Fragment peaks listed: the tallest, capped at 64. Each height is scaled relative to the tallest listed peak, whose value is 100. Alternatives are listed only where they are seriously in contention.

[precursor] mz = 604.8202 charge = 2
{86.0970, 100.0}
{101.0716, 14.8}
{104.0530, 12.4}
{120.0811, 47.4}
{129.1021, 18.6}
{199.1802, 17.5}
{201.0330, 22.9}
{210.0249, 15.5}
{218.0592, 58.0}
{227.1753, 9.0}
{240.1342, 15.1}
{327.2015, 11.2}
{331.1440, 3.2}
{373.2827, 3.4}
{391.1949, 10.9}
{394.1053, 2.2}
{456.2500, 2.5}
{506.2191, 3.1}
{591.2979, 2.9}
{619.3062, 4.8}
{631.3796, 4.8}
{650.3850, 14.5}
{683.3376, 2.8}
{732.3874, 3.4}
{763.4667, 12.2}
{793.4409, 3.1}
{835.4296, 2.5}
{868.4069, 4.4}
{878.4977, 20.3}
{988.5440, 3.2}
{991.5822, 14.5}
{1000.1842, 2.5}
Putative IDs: {"GC(+57.02)LDIYNLIK": "99%"}
Modifications: carbamidomethylation on C2
Chemical formula: C54H89N13O16S
Theoretical neutral mass: 1207.6271 Da
Error: -1.0 ppm
Explained intensity: 61%
Cleavages seen: 5 of 9
Protein match: DUF19 domain-containing protein (nspg-9, O17954)
Precursor neutral mass: 1207.626 Da
Residues whose order the peaks leave open: G1-C2, Y6-N7, L8-K10
Peak annotations:
immonium L/I: 86.0970
y1-H2O: 129.1021
internal LI-CO: 199.1802
b2: 218.0592
internal LI: 227.1753
b3: 331.1440
y3: 373.2827
internal IYN: 391.1949
y5: 650.3850
y6: 763.4667
y7: 878.4977
y8: 991.5822

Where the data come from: organism=Caenorhabditis elegans. About 4000 worms per sample lysed with a TissueLyser II, in-solution tryptic digestion, micro-SPE clean-up, LC-MS/MS on a Q Exactive. Digestion enzyme: trypsin. Spectra were acquired on Q Exactive.